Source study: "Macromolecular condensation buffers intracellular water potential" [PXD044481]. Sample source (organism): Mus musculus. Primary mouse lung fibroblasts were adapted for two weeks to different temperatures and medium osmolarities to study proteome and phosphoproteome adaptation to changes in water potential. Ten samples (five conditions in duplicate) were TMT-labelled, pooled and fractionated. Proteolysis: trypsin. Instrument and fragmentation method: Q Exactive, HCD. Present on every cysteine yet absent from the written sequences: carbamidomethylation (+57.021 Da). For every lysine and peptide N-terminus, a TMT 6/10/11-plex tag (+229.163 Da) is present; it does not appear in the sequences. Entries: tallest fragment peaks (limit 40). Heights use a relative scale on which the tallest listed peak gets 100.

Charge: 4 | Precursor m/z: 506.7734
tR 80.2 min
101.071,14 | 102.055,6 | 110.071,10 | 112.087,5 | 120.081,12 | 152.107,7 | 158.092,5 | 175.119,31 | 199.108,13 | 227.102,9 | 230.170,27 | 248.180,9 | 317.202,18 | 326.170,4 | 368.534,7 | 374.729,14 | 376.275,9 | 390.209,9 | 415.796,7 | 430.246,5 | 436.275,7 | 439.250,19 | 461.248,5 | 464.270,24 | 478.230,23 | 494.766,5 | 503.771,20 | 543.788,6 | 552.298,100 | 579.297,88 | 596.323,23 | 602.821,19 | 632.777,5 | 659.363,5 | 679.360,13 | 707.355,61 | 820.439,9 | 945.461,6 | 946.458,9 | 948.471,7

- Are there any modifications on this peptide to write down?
  No modifications to list.

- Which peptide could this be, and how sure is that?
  {"SFDQLTPEESKER": "99%"}

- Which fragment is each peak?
  101.071 = imm. Q; 102.055 = imm. E; 112.087 = imm. R-NH3; 120.081 = imm. F; 158.092 = y1-NH3; 175.119 = y1; 199.108 = int(TP); 227.102 = int(PE); 230.170 = cleaved tag; 317.202 = b1; 368.534 = y7+++; 374.729 = y4++; 430.246 = y5-H2O++; 436.275 = a2; 439.250 = y5++; 464.270 = b2; 494.766 = y6-H2O++; 503.771 = y6++; 543.788 = y7-NH3++; 552.298 = y7++; 579.297 = b3; 602.821 = y8++; 659.363 = y9++; 679.360 = a4; 707.355 = b4; 820.439 = b5

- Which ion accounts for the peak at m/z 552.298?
  The peak at m/z 552.298 is y7++: the last 7 residues (PEESKER), charge 2+.